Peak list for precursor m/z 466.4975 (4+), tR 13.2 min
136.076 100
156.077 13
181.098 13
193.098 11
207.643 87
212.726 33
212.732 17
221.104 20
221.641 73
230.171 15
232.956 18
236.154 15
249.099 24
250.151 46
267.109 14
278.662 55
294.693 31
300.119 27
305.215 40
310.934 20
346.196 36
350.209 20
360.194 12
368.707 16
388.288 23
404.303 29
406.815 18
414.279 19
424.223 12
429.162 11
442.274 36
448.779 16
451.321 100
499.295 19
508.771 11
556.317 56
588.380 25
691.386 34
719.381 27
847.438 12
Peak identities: 451.321 is y1, 588.380 is y2, 294.693 is y2++, 508.771 is y6++, 442.274 is b1, 221.641 is b1++, 499.295 is b2, 250.151 is b2++, 556.317 is b3, 278.662 is b3++, 719.381 is b4, 360.194 is b4++, 847.438 is b5, 424.223 is b5++, 350.209 is y3-H2O++, 414.279 is a1, 691.386 is a4, 249.099 is int. EH-H2O, 267.109 is int. EH, 300.119 is int. PSD, 429.162 is int. PSDE, 136.076 is imm Y, 305.215 is cleaved tag
Sequence: [TMTpro]-HGGYQPSDEHK[TMTpro], 99%
Mods: a TMTpro tag on the N-terminus and a TMTpro tag on K11 | Formula: C69[13C]14H125N19[15N]4O25 | Error: +2.2 ppm | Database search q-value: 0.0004 | Organism: Mus musculus | Residues whose order the peaks leave open: P6-E9

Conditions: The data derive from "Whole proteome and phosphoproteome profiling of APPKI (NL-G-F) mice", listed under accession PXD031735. The sample derives from Mus musculus. Sample details: material: brain. The proteins had been digested by trypsin. Instrument = Q Exactive HF; fragmentation = HCD.